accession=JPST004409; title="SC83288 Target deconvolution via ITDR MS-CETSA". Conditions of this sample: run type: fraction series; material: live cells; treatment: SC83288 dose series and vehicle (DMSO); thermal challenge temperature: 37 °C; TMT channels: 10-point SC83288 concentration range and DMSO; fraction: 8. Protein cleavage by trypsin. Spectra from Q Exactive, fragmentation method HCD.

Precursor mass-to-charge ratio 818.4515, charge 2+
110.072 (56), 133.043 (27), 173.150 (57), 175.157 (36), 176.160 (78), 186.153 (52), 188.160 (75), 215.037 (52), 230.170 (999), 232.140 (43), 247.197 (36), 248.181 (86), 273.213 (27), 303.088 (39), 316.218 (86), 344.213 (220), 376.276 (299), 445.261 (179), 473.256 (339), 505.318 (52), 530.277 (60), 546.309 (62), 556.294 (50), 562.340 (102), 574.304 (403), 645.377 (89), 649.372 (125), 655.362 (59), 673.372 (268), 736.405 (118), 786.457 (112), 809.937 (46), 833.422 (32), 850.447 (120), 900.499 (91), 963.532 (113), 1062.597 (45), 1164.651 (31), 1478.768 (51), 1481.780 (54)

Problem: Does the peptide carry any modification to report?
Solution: Modified: yes (a TMT 6/10/11-plex tag on the N-terminus and a TMT 6/10/11-plex tag on K11).

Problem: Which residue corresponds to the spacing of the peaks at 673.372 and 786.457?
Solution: A difference of 113.085 is observed; it matches leucine or isoleucine (L/I), residue mass 113.084.

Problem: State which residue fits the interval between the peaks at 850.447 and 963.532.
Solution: Difference 113.085, in line with leucine or isoleucine (L/I) (residue mass 113.084).

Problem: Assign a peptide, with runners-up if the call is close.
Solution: (tmt)-NETVLNSSGEK(tmt) (confidence 0.99)

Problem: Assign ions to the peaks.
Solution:
376.28 → y1
505.32 → y2
562.34 → y3
649.37 → y4
736.41 → y5
850.45 → y6
963.53 → y7
1062.60 → y8
344.21 → b1
473.26 → b2
574.30 → b3
673.37 → b4
786.46 → b5
900.50 → b6
833.42 → y6-NH3
556.29 → b3-H2O
655.36 → b4-H2O
316.22 → a1
445.26 → a2
546.31 → a3
645.38 → a4
809.94 → prec-NH3++
230.17 → whole tag

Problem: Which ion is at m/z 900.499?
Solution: That peak, m/z 900.499, is b6: the first 6 residues (NETVLN), charge 1+.

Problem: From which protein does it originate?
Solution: THUMP domain-containing protein (PF3D7_1249100, Q8I4U3), residues 306 to 316.

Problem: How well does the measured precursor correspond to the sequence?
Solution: +0.2 ppm, based on a calculated m/z of 818.4513.

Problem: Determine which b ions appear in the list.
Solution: b1, b2, b3, b4, b5 and b6.